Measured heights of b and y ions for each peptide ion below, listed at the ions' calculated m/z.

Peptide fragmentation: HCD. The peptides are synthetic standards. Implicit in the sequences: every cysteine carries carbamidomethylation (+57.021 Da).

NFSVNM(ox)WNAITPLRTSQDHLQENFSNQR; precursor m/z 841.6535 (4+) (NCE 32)
• (175.119 1.000) [y1]
• (262.119 0.882) [b2]
• (303.178 0.149) [y2]
• (349.151 0.334) [b3]
• (504.252 0.195) [y4]
• (568.278 0.144) [y9^2]
• (636.808 0.202) [y10^2]
• (651.321 0.203) [y5]
• (724.358 0.173) [y18^3]
• (762.052 0.149) [y19^3]
• (765.364 0.344) [y6]
• (894.406 0.499) [y7]
• (1022.465 0.727) [y8]
• (1035.509 0.519) [y17^2]
• (1086.033 0.482) [y18^2]
• (1135.549 0.394) [y9]
• (1142.575 0.374) [y19^2]
• (1178.094 0.264) [y20^2]
• (1235.115 0.421) [y21^2]
• (1235.600 0.896) [b21^2]
• (1272.608 0.434) [y10]
• (1328.155 0.285) [y22^2]

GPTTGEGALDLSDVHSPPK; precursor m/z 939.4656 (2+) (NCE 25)
• (341.218 1.000) [y3]
• (428.250 0.323) [y4]
• (543.241 0.300) [b6]
• (565.309 0.276) [y5]
• (664.378 0.219) [y6]
• (761.381 0.269) [y15^2]
• (811.905 0.499) [y16^2]
• (866.437 0.260) [y8]
• (899.411 0.283) [b10]
• (979.521 0.346) [y9]
• (1094.548 0.460) [y10]
• (1207.632 0.641) [y11]
• (1278.669 0.188) [y12]
• (1335.690 0.605) [y13]
• (1450.681 0.241) [b15]
• (1464.733 0.226) [y14]
• (1521.754 0.324) [y15]
• (1537.713 0.810) [b16]

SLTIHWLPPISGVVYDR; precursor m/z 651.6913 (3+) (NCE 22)
• (175.119 0.018) [y1]
• (201.123 0.023) [b2]
• (276.642 0.009) [y4^2]
• (290.146 0.016) [y2]
• (302.171 0.006) [b3]
• (326.177 0.020) [y5^2]
• (354.687 0.007) [y6^2]
• (369.700 0.002) [b6^2]
• (398.203 0.071) [y7^2]
• (415.255 0.002) [b4]
• (426.242 0.032) [b7^2]
• (453.209 0.162) [y3]
• (474.769 0.338) [b8^2]
• (503.272 0.045) [y9^2]
• (523.295 0.383) [b9^2]
• (551.798 1.000) [y10^2]
• (579.837 0.118) [b10^2]
• (608.340 0.003) [y11^2]
• (623.353 0.081) [b11^2]
• (651.346 0.112) [y5]
• (651.864 0.091) [b12^2]
• (701.398 0.069) [b13^2]
• (708.367 0.195) [y6]
• (738.393 0.049) [b6]
• (750.932 0.022) [b14^2]
• (769.909 0.007) [y13^2]
• (795.400 0.428) [y7]
• (826.451 0.002) [y14^2]
• (832.464 0.002) [b15^2]
• (851.477 0.494) [b7]
• (876.975 0.032) [y15^2]
• (908.484 0.055) [y8]
• (933.517 0.001) [y16^2]
• (948.530 0.028) [b8]
• (1005.536 0.102) [y9]
• (1102.589 0.036) [y10]
• (1158.667 0.050) [b10]
• (1215.673 0.001) [y11]
• (1245.699 0.006) [b11]
• (1302.720 0.028) [b12]
• (1401.789 0.003) [b13]

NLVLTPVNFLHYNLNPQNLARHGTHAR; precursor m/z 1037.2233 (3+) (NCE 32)
• (175.119 0.065) [y1]
• (228.134 0.479) [b2]
• (327.203 0.606) [b3]
• (440.287 0.097) [b4]
• (541.334 0.057) [b5]
• (678.343 0.032) [y6]
• (679.363 0.055) [y12^2]
• (736.385 0.044) [y13^2]
• (792.927 0.025) [y14^2]
• (849.948 0.056) [y15^2]
• (931.480 0.126) [y16^2]
• (1000.010 0.185) [y17^2]
• (1056.552 0.112) [y18^2]
• (1130.086 0.060) [y19^2]
• (1187.107 0.105) [y20^2]
• (1285.168 1.000) [y22^2]
• (1285.193 1.000) [b22^2]
• (1313.704 0.095) [b23^2]
• (1335.692 0.341) [y23^2]
• (1392.234 0.413) [y24^2]

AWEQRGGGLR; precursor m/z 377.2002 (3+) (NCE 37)
• (175.119 1.000) [y1]
• (258.124 0.092) [b2]
• (288.203 0.058) [y2]
• (308.188 0.056) [y6^2]
• (345.224 0.073) [y3]
• (372.217 0.631) [y7^2]
• (393.188 0.023) [b7^2]
• (402.246 0.143) [y4]
• (436.738 0.819) [y8^2]
• (459.267 0.743) [y5]
• (529.778 0.184) [y9^2]

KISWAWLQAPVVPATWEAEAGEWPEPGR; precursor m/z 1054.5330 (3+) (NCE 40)
• (175.119 0.625) [y1]
• (329.193 1.000) [y3]
• (458.236 0.084) [y4]
• (555.289 0.617) [y5]
• (586.335 0.080) [b5]
• (741.368 0.383) [y6]
• (772.414 0.092) [b6]
• (885.498 0.094) [b7]
• (927.432 0.340) [y8]
• (998.469 0.332) [y9]
• (1013.557 0.137) [b8]
• (1084.594 0.135) [b9]
• (1127.512 0.131) [y10]
• (1198.549 0.173) [y11]
• (1327.591 0.196) [y12]
• (1513.671 0.081) [y13]

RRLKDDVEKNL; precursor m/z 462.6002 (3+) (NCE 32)
• (132.102 0.108) [y1]
• (246.145 0.101) [y2]
• (313.210 0.027) [b2]
• (335.211 0.224) [b5^2]
• (374.240 0.031) [y3]
• (392.725 0.464) [b6^2]
• (442.259 0.111) [b7^2]
• (506.780 0.470) [b8^2]
• (570.828 1.000) [b9^2]
• (627.849 0.123) [b10^2]
• (784.442 0.035) [b6]

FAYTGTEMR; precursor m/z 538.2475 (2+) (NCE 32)
• (175.119 0.125) [y1]
• (219.113 0.428) [b2]
• (306.159 0.204) [y2]
• (382.176 0.048) [b3]
• (429.195 0.021) [y7^2]
• (435.202 0.038) [y3]
• (483.224 0.013) [b4]
• (536.250 0.083) [y4]
• (593.271 0.705) [y5]
• (694.319 0.870) [y6]
• (857.382 1.000) [y7]
• (928.419 0.316) [y8]

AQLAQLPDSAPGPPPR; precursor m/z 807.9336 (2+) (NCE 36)
• (175.119 0.008) [y1]
• (200.103 0.479) [b2]
• (272.172 0.007) [y2]
• (313.187 0.413) [b3]
• (369.224 0.016) [y3]
• (384.224 0.105) [b4]
• (466.277 0.051) [y4]
• (495.754 0.014) [y10^2]
• (512.283 0.040) [b5]
• (523.299 0.016) [y5]
• (620.352 0.188) [y6]
• (625.367 0.027) [b6]
• (691.389 0.037) [y7]
• (778.421 0.378) [y8]
• (893.448 0.047) [y9]
• (990.500 1.000) [y10]
• (1103.584 0.202) [y11]
• (1231.643 0.111) [y12]
• (1302.680 0.103) [y13]
• (1415.764 0.033) [y14]